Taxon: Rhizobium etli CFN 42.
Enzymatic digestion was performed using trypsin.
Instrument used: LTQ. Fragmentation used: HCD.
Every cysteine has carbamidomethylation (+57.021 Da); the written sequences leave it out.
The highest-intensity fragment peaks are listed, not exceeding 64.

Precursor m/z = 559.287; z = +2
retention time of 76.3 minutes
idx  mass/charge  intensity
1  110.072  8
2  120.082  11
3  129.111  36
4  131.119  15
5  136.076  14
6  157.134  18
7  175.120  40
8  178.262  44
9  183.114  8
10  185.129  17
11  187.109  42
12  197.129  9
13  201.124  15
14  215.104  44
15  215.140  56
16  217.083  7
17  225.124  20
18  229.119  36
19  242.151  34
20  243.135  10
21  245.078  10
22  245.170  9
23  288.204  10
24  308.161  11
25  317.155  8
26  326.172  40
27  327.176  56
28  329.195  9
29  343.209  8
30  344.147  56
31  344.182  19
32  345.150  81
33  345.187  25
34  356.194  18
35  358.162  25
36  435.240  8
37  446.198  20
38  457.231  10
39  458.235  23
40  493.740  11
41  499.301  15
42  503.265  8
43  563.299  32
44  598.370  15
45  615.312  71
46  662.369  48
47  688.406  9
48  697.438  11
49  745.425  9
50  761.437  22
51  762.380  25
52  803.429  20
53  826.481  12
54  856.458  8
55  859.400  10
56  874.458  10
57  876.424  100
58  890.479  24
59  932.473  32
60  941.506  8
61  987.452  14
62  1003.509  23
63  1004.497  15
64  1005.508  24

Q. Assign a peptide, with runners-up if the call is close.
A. IQNFPEVDR, probability 99%

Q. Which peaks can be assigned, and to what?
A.
120.082	imm. F
175.120	y1
225.124	b2-NH3
242.151	b2
308.161	y5++
326.172	internal PEV
344.147	internal EVD
356.194	b3
493.740	y8-H2O++
503.265	b4
615.312	y5
762.380	y6
859.400	y7-NH3
876.424	y7
987.452	y8-NH3
Likely co-fragmented peptide: LDEVVQM(ox)IR (2+, m/z 559.80): b2 229.119, y2 288.204, b3 358.162, y3 435.240, b4 457.231, y4 563.299, y5 662.369, y6 761.437, y7 890.479, y8 1005.508